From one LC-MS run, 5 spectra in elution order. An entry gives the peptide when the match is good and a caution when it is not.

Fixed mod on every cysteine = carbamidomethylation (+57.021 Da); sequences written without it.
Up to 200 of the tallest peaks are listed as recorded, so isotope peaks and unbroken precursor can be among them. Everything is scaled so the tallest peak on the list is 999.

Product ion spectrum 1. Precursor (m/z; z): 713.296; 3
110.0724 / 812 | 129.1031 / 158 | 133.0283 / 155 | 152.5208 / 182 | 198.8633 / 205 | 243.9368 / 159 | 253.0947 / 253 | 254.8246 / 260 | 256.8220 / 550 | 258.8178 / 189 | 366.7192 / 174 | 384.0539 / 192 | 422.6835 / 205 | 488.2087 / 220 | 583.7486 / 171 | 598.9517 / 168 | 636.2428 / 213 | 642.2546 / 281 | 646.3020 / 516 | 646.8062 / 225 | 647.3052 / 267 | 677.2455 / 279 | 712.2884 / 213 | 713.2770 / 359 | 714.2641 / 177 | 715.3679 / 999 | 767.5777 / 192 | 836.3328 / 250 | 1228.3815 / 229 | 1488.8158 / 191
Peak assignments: no assignments
Suggested sequence: unknown

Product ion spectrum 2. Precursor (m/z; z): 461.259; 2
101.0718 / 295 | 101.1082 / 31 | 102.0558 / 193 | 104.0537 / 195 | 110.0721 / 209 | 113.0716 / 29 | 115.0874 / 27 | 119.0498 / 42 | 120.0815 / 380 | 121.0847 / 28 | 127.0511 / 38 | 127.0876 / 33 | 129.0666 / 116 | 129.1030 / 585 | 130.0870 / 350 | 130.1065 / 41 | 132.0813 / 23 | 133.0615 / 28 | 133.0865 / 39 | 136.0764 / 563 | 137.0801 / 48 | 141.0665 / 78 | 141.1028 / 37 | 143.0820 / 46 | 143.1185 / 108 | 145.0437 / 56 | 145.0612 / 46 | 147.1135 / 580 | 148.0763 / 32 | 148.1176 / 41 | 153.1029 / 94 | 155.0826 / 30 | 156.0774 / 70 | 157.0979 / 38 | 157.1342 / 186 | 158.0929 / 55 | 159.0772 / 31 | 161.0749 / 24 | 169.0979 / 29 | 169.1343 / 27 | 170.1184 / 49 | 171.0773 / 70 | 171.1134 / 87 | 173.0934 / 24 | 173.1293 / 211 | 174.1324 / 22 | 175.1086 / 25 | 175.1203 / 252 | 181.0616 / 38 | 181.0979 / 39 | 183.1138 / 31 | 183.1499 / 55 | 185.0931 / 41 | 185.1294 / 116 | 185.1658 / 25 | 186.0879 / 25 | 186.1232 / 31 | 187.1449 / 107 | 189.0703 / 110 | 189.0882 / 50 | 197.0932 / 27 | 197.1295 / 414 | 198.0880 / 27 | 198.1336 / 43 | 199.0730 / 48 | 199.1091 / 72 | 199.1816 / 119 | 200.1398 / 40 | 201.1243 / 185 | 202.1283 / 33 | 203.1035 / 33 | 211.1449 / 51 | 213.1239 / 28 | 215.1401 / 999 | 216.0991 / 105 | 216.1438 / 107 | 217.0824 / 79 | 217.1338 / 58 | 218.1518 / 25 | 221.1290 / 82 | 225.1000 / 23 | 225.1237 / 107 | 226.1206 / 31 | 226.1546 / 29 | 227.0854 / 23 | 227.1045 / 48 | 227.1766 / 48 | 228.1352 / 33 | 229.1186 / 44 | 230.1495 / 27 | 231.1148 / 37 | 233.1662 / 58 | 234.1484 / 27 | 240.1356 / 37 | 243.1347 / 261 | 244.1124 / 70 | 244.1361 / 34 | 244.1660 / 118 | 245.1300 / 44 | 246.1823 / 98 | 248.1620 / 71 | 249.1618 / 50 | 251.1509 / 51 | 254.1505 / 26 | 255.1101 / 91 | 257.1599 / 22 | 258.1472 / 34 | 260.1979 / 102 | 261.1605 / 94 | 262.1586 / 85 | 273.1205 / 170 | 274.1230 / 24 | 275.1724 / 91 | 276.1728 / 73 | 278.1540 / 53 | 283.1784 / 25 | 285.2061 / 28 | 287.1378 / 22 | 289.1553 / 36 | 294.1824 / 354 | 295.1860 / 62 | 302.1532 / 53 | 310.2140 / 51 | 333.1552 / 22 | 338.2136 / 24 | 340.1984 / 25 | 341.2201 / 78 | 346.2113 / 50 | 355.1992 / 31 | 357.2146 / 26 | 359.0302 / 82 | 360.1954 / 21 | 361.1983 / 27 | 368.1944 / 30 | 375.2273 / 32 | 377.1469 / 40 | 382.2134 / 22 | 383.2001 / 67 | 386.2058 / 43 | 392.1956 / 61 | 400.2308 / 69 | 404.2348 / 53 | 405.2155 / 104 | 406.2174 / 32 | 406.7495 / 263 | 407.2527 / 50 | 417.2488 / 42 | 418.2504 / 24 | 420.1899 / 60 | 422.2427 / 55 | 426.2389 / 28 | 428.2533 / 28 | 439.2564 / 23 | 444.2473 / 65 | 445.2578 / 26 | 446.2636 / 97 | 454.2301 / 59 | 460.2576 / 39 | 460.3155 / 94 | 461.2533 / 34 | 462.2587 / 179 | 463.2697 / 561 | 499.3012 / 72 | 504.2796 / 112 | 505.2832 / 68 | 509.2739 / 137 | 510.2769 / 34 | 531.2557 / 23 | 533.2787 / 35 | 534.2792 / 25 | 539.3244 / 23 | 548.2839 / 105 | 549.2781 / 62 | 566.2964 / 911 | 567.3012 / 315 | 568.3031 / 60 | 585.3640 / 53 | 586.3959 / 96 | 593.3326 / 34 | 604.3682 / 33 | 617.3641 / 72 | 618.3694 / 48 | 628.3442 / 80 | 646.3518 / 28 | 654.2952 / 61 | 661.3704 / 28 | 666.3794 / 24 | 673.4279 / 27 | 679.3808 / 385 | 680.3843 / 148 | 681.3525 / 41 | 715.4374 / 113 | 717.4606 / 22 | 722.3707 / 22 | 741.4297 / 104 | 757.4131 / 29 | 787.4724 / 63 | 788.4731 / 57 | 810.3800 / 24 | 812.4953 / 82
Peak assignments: 147.1135 = y1+ +K; 294.1824 = y2+ +F; 422.2427 = y3+ +Q; 509.2739 = y4+ +S; 566.2964 = y5+ +G; 679.3808 = y6+ +I; 243.1347 = b2+ +EL; 129.1030 = y1-H2O+; 130.0870 = y1-NH3+; 276.1728 = y2-H2O+; 405.2155 = y3-NH3+; 548.2839 = y5-H2O+; 661.3704 = y6-H2O+; 225.1237 = b2-H2O+; 102.0558 = a1+; 215.1401 = a2+; 240.1356 = int. IGS-H2O; 255.1101 = int. GSQ-H2O; 258.1472 = int. IGS; 273.1205 = int. GSQ; 386.2058 = int. IGSQ; 420.1899 = int. GSQF; 101.0718 = imm. Q; 101.1082 = imm. K; 120.0815 = imm. F; 121.0847 = imm. F isotope; 130.1065 = y1-H2O+ isotope; 148.1176 = y1+ isotope; 216.1438 = a2+ isotope; 244.1361 = b2+ isotope; 274.1230 = int. GSQ isotope; 295.1860 = y2+ isotope; 406.2174 = y3-NH3+ isotope; 510.2769 = y4+ isotope; 567.3012 = y5+ isotope; 568.3031 = y5+ 2nd isotope; 680.3843 = y6+ isotope
Suggested sequence: ELIGSQFK, probability 0.98
Chemical formula: C42H68N10O13

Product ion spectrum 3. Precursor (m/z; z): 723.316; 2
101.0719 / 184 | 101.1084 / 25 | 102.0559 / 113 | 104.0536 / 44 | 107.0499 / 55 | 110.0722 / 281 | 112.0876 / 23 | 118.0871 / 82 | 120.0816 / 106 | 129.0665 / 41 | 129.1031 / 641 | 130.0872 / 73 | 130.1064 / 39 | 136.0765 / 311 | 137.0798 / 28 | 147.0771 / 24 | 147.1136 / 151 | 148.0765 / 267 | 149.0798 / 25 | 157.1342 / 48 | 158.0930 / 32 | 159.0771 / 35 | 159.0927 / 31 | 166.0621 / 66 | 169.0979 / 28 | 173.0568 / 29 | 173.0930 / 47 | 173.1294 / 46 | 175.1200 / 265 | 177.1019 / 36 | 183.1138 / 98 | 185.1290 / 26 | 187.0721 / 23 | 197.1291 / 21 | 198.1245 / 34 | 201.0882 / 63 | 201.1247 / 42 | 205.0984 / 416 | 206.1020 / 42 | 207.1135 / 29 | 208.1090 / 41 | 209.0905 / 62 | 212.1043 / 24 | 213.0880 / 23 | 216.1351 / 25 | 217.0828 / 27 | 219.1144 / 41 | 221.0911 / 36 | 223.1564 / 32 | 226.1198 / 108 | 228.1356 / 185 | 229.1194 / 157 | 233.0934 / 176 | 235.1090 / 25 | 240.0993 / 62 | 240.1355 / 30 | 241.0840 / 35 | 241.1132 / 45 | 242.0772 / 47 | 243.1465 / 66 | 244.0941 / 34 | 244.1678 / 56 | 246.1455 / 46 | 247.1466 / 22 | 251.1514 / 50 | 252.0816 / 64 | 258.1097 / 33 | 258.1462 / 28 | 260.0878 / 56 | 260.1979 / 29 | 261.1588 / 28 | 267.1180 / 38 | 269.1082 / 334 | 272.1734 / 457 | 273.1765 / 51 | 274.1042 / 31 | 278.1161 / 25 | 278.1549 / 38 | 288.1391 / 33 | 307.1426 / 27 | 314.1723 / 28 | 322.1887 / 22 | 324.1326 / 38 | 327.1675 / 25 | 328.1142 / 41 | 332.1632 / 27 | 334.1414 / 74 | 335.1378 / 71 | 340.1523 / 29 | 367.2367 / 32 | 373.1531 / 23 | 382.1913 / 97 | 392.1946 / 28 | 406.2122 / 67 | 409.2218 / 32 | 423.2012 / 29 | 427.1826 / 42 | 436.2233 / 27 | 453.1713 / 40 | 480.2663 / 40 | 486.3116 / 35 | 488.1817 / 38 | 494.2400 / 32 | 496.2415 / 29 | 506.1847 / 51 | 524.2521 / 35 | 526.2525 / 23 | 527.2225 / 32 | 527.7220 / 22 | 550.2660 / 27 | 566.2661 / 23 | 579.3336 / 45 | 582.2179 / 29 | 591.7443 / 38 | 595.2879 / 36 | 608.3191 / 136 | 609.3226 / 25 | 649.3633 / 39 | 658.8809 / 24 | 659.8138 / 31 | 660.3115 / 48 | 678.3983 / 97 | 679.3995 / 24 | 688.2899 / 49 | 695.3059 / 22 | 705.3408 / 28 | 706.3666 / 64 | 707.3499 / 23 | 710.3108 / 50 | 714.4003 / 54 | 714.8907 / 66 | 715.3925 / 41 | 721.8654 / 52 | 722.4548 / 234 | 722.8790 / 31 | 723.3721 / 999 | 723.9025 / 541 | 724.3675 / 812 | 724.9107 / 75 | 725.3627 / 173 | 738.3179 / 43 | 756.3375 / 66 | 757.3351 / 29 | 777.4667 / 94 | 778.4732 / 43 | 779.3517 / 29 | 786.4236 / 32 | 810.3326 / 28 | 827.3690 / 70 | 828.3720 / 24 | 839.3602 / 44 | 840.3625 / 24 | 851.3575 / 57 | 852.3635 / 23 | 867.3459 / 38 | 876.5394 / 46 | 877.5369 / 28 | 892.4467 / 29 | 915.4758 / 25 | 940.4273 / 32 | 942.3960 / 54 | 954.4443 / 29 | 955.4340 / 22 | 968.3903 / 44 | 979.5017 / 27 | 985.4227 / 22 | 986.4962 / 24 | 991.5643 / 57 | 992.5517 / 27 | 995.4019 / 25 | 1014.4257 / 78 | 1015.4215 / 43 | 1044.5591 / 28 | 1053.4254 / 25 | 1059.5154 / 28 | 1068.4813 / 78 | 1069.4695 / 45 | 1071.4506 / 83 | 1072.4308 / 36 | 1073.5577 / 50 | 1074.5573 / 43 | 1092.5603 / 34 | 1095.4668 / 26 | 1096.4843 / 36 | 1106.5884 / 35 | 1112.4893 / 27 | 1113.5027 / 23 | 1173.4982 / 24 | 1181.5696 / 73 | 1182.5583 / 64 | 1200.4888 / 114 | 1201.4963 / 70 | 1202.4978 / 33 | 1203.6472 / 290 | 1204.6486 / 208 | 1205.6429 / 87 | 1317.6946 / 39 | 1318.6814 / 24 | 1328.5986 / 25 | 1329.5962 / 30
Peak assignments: no assignments
Suggested sequence: unknown

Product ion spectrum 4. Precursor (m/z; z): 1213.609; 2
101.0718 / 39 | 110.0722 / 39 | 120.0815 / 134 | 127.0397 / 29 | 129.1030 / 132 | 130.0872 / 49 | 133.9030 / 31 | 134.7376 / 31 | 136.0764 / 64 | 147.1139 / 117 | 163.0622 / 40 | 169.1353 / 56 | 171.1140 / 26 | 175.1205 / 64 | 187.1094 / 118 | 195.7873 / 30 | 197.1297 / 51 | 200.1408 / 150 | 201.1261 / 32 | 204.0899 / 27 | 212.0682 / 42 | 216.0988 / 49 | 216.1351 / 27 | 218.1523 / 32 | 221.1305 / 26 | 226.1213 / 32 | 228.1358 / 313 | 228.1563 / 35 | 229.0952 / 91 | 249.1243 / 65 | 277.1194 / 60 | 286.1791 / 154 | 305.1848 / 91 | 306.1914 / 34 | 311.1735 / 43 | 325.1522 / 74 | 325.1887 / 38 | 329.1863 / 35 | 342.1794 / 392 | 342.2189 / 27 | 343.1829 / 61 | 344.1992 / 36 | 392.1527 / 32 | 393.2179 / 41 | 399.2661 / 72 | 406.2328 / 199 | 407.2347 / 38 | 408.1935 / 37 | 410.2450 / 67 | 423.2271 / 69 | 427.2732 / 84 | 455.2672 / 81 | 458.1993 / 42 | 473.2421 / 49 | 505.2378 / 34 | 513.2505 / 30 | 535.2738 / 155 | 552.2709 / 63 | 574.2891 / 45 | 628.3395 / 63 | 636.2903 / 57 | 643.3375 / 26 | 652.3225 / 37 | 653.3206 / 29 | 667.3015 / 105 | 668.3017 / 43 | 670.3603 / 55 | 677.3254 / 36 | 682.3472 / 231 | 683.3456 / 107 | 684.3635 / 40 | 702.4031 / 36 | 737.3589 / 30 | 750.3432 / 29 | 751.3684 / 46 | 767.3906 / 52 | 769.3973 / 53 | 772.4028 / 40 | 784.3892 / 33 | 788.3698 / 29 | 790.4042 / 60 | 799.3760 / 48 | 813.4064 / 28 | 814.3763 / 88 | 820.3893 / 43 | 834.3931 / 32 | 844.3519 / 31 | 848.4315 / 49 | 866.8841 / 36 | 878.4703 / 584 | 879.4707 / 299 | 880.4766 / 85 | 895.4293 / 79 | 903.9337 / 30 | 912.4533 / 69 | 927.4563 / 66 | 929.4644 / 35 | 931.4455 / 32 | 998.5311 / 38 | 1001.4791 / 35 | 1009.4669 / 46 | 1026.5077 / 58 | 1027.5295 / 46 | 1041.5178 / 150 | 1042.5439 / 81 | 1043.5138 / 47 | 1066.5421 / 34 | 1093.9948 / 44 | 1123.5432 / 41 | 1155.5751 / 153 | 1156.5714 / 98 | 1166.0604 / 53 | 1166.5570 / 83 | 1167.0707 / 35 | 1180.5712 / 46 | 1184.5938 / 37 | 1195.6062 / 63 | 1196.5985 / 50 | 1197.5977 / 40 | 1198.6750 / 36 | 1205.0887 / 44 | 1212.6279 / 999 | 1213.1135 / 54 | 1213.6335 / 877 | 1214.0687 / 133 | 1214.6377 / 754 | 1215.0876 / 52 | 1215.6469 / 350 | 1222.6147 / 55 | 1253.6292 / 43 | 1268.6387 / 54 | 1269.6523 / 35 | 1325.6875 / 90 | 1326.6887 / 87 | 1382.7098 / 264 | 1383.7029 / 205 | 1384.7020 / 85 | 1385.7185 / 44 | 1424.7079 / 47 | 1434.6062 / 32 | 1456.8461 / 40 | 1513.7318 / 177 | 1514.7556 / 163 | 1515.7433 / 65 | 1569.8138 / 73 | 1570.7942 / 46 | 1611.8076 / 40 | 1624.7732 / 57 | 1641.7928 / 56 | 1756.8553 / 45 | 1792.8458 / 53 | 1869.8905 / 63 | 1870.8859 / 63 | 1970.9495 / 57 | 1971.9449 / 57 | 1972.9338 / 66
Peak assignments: no assignments
Suggested sequence: no confident match
Seems to contain ions of: LNNITNNQMGGLNYPVFETSAK (2+), giving 147.1139 = y1+; 228.1358 = b2+; 342.1794 = b3+; 406.2328 = y4+; 535.2738 = y5+; 784.3892 = b7+; 912.4533 = b8+; 1155.5751 = y10+; 1513.7318 = y14+; 1641.7928 = y15+; 1869.8905 = y17+

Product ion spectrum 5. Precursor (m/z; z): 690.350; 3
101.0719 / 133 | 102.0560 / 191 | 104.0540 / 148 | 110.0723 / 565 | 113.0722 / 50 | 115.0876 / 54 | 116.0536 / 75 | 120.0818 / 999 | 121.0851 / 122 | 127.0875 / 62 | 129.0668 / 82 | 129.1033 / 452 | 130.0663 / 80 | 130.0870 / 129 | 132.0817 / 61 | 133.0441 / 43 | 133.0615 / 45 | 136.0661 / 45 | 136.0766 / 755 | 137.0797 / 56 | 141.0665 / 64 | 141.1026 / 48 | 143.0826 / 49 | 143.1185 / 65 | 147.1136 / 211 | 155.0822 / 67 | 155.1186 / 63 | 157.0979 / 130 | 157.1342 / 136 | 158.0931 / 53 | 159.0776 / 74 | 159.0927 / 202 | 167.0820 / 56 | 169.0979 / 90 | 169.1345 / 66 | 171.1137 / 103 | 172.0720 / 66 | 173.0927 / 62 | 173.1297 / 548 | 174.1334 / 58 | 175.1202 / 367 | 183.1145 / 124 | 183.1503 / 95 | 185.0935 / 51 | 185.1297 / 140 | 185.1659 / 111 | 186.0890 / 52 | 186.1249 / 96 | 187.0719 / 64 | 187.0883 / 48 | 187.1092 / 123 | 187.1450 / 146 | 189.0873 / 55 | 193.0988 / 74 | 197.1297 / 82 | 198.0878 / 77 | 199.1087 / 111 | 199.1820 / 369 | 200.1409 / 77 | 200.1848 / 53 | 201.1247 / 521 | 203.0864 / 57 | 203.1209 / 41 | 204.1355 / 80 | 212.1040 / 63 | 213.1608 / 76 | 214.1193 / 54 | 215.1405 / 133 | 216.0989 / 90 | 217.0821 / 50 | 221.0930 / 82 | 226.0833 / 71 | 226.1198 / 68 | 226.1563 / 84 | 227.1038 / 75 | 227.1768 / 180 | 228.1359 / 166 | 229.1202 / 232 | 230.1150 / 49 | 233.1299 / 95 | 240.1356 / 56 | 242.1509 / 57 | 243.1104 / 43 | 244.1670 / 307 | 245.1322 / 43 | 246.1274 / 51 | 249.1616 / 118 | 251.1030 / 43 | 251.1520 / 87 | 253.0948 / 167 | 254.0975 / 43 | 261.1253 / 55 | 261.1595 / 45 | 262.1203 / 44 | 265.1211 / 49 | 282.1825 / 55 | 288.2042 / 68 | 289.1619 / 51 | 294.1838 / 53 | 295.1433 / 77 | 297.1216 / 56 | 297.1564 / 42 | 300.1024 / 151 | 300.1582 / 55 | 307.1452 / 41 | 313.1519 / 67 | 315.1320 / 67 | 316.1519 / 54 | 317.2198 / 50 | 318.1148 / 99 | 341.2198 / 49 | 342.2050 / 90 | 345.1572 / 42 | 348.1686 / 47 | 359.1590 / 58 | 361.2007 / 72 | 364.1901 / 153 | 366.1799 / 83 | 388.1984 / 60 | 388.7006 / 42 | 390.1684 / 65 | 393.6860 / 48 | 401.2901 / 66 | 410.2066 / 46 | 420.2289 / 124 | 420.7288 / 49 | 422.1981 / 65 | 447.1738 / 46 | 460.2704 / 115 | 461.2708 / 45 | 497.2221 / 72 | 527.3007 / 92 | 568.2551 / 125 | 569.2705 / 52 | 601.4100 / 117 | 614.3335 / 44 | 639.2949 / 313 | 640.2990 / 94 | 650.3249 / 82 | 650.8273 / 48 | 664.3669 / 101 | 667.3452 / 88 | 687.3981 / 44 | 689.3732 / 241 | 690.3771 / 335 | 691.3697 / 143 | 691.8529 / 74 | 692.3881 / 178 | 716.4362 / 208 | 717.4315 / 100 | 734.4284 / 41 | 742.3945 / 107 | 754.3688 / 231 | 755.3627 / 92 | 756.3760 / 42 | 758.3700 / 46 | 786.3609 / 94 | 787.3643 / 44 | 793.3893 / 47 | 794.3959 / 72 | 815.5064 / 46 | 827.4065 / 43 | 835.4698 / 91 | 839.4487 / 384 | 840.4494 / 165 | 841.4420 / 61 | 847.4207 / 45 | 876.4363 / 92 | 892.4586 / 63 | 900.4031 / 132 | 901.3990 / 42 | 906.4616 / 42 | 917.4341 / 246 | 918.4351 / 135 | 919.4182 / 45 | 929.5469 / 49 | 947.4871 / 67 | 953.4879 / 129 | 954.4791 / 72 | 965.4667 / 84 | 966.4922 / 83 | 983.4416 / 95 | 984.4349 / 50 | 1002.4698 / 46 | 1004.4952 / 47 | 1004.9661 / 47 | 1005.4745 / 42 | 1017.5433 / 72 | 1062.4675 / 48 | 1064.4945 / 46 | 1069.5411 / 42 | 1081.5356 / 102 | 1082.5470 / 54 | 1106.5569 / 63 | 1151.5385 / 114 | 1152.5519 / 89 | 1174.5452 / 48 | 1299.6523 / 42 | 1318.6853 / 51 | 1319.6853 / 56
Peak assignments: no assignments
Suggested sequence: unknown

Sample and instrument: Source organism: Candida albicans. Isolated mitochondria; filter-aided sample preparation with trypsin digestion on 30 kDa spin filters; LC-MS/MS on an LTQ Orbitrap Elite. Conditions of this sample: material: isolated mitochondria; extract: FASP trypsin digest. The protein sample was treated with trypsin for digestion. Precursors were fragmented using HCD; instrument: LTQ Orbitrap Elite.